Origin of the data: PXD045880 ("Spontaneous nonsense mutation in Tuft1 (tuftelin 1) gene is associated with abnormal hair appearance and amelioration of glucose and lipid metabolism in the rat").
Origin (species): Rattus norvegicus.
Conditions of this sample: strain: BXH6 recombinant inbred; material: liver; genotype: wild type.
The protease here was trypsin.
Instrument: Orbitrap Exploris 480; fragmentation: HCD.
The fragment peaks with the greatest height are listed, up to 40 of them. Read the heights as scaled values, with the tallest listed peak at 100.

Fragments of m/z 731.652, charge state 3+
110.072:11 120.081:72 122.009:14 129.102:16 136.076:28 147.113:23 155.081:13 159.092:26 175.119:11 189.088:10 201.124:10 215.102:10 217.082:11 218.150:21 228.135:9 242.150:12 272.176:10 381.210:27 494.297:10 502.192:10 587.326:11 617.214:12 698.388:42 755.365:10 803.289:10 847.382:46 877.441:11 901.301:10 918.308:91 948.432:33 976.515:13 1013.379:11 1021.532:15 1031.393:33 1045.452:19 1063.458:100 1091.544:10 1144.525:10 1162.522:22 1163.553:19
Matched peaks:
  147.113 y1 +K
  218.150 y2 +A
  381.210 y3 +Y
  494.297 y4 +L
  698.388 y6 +GF
  847.382 y7 +C[Methylthio]
  948.432 y8 +T
  1063.458 y9 +D
  1162.522 y10 +V
  502.192 b4
  617.214 b5 +D
  803.289 b7 +GE
  918.308 b8 +D
  1031.393 b9 +L
  129.102 y1-18
  201.124 y2-17
  1045.452 y9-18
  1144.525 y10-18
  1013.379 b9-18
  189.088 internal-DT-28
  215.102 internal-VD
  217.082 internal-DT
  120.081 immonium F
  136.076 immonium Y
  159.092 immonium W
Matches:
  WADEDGEDLVDTC[Methylthio]GFLYAK (90%)
Molecular formula: C96H137N21O34S2 | Backbone bonds with an ion: 13 of 18 | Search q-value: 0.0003 | Protein: CD302 antigen (Cd302, Q5FVR3) | Residues: 113-131 | Taxon: Rattus norvegicus